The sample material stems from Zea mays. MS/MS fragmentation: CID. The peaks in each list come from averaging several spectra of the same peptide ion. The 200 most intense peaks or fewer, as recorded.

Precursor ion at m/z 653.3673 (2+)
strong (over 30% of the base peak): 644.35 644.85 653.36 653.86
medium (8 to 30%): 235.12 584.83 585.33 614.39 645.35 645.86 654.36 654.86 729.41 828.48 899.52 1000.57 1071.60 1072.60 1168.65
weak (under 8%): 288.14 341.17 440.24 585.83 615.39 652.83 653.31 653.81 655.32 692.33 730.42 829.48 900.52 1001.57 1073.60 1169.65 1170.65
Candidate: HPATAVN[Deamidated]GLLVGR
Match probability: 0.99
Formula: C57H96N18O17; Theoretical neutral mass: 1304.7201 Da; Order taken from the database: G8-R13
Annotation: 235.12 b2, 288.14 b3-H2O, 341.17 int. PATA, 440.24 int. PATAV, 584.83 y12²⁺, 585.33 y12²⁺ isotope, 585.83 y12²⁺ 2nd isotope, 614.39 y6, 615.39 y6 isotope, 644.35 p-H2O²⁺, 644.85 p-H2O²⁺ isotope, 645.35 p-H2O²⁺ 2nd isotope, 645.86 p-H2O²⁺ 3rd isotope, 653.36 p²⁺, 653.86 p²⁺ isotope, 654.36 p²⁺ 2nd isotope, 654.86 p²⁺ 3rd isotope, 692.33 b7, 729.41 y7, 730.42 y7 isotope, 828.48 y8, 829.48 y8 isotope, 899.52 y9, 900.52 y9 isotope, 1000.57 y10, 1001.57 y10 isotope, 1071.60 y11, 1072.60 y11 isotope, 1073.60 y11 2nd isotope, 1168.65 y12, 1169.65 y12 isotope, 1170.65 y12 2nd isotope